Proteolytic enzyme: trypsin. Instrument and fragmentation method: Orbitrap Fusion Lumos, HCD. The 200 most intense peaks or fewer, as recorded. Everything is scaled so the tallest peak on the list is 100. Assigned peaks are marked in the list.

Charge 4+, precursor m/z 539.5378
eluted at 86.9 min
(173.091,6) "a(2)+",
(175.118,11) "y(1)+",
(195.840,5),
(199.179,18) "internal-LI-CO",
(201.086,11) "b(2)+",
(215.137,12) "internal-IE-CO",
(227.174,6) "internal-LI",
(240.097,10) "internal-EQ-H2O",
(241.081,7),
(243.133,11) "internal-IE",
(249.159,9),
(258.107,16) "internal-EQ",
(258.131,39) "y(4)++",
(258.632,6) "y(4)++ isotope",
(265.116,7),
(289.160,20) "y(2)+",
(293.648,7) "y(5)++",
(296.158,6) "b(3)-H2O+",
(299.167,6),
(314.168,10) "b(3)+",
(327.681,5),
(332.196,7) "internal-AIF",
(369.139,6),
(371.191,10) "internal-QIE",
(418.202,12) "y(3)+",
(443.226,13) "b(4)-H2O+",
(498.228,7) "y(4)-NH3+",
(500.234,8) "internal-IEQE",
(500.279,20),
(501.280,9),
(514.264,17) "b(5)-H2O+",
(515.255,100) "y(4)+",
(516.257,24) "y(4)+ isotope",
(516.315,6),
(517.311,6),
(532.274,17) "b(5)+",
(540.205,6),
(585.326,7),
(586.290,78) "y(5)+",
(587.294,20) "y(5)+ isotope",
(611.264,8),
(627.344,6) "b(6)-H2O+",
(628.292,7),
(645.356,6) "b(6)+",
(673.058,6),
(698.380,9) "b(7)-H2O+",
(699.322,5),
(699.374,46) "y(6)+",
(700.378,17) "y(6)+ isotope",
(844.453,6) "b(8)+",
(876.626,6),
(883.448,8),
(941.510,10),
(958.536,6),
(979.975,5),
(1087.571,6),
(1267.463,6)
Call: EAIFALAQIEQELIAPENR - 99%
Mods: none | Monoisotopic mass: 2154.1321 Da | Intensity explained: 78% | Neutral mass: 2154.122 Da